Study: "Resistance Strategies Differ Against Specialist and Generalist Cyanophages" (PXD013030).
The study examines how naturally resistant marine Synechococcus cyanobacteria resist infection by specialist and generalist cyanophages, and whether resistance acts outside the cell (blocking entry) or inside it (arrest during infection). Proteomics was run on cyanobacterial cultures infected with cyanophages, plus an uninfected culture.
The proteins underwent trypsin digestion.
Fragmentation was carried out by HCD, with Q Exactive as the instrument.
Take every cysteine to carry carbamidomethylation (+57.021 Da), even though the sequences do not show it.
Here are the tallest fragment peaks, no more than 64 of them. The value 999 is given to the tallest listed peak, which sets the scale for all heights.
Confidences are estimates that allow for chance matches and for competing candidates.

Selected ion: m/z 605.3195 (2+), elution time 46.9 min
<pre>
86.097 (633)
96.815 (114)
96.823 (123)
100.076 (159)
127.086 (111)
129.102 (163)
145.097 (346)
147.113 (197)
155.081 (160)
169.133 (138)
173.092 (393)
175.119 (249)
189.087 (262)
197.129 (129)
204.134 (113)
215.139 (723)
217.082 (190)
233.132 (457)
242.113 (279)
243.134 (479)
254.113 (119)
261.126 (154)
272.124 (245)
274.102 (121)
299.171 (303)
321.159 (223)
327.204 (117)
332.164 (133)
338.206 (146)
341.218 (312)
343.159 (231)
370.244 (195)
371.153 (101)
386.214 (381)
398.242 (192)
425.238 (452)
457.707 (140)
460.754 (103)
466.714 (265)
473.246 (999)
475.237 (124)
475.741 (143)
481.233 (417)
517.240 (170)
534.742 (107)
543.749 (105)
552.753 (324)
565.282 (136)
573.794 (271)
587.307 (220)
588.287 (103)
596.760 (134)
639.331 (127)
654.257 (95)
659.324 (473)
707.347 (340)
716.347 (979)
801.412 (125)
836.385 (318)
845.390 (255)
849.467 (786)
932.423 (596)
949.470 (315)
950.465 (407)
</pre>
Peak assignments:
86.097 immonium L/I
175.119 y1
189.087 b2
272.124 b3-H2O
343.159 b4-H2O
425.238 y8(2+)
460.754 y9(2+)
639.331 y6
849.467 y8
Rank 1: STTAPIAQAHGR (favoured, 75%)